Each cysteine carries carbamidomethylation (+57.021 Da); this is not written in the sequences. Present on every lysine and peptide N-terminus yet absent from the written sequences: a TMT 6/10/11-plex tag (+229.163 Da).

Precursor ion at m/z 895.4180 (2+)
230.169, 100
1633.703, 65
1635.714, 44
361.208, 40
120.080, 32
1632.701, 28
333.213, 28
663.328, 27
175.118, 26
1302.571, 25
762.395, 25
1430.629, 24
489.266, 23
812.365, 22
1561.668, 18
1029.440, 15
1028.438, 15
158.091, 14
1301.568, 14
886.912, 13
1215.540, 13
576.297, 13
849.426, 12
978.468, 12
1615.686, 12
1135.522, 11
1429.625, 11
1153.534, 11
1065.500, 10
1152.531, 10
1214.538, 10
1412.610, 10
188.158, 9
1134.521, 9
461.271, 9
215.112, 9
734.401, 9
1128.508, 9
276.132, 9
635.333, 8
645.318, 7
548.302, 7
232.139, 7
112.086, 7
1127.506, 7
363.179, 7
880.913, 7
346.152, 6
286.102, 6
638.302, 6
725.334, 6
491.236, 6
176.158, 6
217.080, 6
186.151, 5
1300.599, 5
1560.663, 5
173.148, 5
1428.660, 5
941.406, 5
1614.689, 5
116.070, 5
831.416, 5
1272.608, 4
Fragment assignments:
- 112.086: imm(R-NH3)
- 120.080: imm(F)
- 158.091: y1-NH3
- 175.118: y1
- 215.112: y2-NH3
- 217.080: internal SE
- 230.169: cleaved tag
- 232.139: y2
- 276.132: internal FQ
- 333.213: a1
- 346.152: y3-NH3
- 361.208: b1
- 363.179: y3
- 461.271: a2
- 489.266: b2
- 491.236: y4
- 548.302: a3
- 576.297: b3
- 635.333: a4
- 638.302: y5
- 645.318: b4-H2O
- 663.328: b4
- 725.334: y6
- 734.401: a5
- 762.395: b5
- 812.365: y7
- 831.416: b6-H2O
- 849.426: b6
- 886.912: prec-NH3++
- 941.406: y8
- 978.468: b7
- 1028.438: y9
- 1029.440: y9 iso1
- 1065.500: b8
- 1127.506: y10
- 1128.508: y10 iso1
- 1134.521: b9-H2O
- 1135.522: b9-H2O iso1
- 1152.531: b9
- 1153.534: b9 iso1
- 1214.538: y11
- 1215.540: y11 iso1
- 1301.568: y12
- 1412.610: y13-NH3
- 1429.625: y13
Candidate peptides:
1) MQSSVSESSFQMGR (prob. 0.99)
PTMs: only the fixed ones | Error: -6.9 ppm | Share of listed intensity explained: 70% | Bond coverage: 13 of 13

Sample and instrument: Peptides were generated by digestion with trypsin. Fragmentation type: HCD.